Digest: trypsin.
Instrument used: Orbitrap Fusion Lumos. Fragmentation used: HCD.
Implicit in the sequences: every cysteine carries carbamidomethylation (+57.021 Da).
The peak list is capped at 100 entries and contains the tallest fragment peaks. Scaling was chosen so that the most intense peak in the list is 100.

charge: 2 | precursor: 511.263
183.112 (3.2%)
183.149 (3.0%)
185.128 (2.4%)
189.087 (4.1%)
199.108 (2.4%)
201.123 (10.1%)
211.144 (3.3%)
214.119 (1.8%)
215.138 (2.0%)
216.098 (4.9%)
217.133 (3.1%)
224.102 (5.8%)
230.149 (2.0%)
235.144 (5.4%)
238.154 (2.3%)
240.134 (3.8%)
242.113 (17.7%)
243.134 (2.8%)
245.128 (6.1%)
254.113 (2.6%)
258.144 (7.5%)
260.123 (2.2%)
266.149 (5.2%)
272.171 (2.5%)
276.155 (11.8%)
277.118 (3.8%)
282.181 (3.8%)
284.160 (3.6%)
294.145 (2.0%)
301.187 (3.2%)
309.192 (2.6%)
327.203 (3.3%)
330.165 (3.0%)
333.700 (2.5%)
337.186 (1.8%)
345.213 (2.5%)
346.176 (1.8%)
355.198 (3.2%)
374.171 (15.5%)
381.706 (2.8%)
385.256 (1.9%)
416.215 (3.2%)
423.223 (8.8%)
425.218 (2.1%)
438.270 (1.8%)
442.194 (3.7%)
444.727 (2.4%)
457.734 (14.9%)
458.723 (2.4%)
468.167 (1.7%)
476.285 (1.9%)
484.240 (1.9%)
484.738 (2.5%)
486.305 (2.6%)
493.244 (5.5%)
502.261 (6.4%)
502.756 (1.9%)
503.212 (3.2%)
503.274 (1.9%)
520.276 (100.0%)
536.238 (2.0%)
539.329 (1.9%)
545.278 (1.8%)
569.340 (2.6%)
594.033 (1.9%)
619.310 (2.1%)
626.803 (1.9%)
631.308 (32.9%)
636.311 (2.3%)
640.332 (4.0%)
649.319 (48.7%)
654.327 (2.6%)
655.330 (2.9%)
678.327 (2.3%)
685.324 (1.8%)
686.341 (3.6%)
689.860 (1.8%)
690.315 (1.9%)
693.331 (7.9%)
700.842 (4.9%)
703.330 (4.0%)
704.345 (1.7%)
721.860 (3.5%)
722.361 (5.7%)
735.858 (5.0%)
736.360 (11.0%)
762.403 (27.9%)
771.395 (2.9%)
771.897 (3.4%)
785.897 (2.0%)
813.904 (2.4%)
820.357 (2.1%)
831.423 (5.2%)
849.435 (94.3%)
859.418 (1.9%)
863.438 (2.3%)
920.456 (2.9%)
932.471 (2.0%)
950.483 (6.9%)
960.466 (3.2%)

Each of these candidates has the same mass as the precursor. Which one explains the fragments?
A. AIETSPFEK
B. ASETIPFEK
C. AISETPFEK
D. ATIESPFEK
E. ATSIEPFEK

Select E (ATSIEPFEK). Compare the matched b and y ions: 5 for A, 5 for B, 5 for C, 7 for D and 10 for E.

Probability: 99%
Ion assignments: 520.276 [y4] | 849.435 [y7] | 649.319 [y5] | 631.308 [y5-H2O] | 762.403 [y6] | 242.113 [b3-H2O] | 374.171 [EPF internal] | 276.155 [y2] | 201.123 [SI internal] | 423.223 [y3] | 258.144 [y2-H2O] | 950.483 [y8] | 502.261 [precursor-H2O++] | 245.128 [PF internal] | 831.423 [y7-H2O] | 189.087 [TS internal] | 277.118 [FE internal] | 355.198 [b4-H2O] | 503.212 [EPFE internal] | 183.112 [SI-H2O internal] | 416.215 [y7-H2O++] | 217.133 [PF-CO internal] | 330.165 [SIE internal] | 243.134 [IE internal] | 381.706 [y6++] | 260.123 [b3] | 425.218 [y7++] | 215.138 [IE-CO internal] | 932.471 [y8-H2O] | 484.240 [b5-H2O]
Probable co-eluting peptide: TGGLGDAFQR [z=2] - 216.098 [b3] | 636.311 [y5] | 693.331 [y6] | 863.438 [y8] | 920.456 [y9]